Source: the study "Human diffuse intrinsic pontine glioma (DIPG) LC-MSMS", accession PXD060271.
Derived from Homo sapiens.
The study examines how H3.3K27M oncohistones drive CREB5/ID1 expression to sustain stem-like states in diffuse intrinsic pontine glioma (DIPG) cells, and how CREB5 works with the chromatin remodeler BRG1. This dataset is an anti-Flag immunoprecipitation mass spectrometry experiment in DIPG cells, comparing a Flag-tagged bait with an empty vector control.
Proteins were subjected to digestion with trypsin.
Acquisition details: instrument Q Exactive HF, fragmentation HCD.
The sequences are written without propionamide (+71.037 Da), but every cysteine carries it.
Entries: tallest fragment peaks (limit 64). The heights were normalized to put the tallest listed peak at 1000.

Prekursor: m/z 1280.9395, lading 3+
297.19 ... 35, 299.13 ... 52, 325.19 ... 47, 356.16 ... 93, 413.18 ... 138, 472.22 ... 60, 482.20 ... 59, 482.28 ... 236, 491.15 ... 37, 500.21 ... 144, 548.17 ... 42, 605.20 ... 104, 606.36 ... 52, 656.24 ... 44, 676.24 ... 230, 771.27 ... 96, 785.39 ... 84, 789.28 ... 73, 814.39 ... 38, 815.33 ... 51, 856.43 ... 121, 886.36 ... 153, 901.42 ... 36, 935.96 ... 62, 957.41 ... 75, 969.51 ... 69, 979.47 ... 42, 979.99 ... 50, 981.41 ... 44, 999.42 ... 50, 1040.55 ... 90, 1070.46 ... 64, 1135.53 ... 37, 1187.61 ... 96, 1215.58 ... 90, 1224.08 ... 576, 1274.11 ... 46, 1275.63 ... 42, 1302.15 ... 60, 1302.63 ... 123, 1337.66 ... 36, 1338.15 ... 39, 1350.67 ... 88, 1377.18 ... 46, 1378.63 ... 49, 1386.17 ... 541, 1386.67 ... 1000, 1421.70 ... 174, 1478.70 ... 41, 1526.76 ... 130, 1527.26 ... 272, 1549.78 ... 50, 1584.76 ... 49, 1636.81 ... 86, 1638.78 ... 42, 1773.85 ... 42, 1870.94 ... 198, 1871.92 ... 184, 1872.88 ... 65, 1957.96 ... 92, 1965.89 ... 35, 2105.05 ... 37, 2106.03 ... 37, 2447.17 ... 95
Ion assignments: 482.28 is y4, 785.39 is y7, 856.43 is y8, 969.51 is y9, 1040.55 is y10, 1187.61 is y11, 1350.67 is y12, 1421.70 is y13, 1549.78 is y14, 1636.81 is y15, 1773.85 is y16, 1870.94 is y17, 935.96 is y17²⁺, 1957.96 is y18, 979.47 is y18²⁺, 2105.05 is y19, 2447.17 is y22, 1224.08 is y22²⁺, 1302.15 is y24²⁺, 1337.66 is y25²⁺, 1386.17 is y26²⁺, 1526.76 is y29²⁺, 299.13 is b4, 356.16 is b5, 413.18 is b6, 500.21 is b7, 789.28 is b9, 999.42 is b11, 1070.46 is b12, 1215.58 is y22-NH3²⁺, 1377.18 is y26-H2O²⁺, 482.20 is b7-H2O, 656.24 is b8-H2O, 771.27 is b9-H2O, 981.41 is b11-H2O, 472.22 is a7, 325.19 is internal PAGV, 1386.67 is y26²⁺ isotope, 1527.26 is y29²⁺ isotope
Candidate peptides:
- [Acetyl]-AAGGGGSCDPLAPAGVPCAFSPHSQAYFALASTDGHLR - very high
Modifications: acetylation on the N-terminus
Formula: C167H250N48O53S2
Calculated monoisotopic mass: 3839.7784 Da
Backbone bonds with an ion: 24 of 37
Protein match: WD repeat-containing protein 43 (WDR43, Q15061)
Residues: 2-39
Species: Homo sapiens
Precursor neutral mass: 3839.797 Da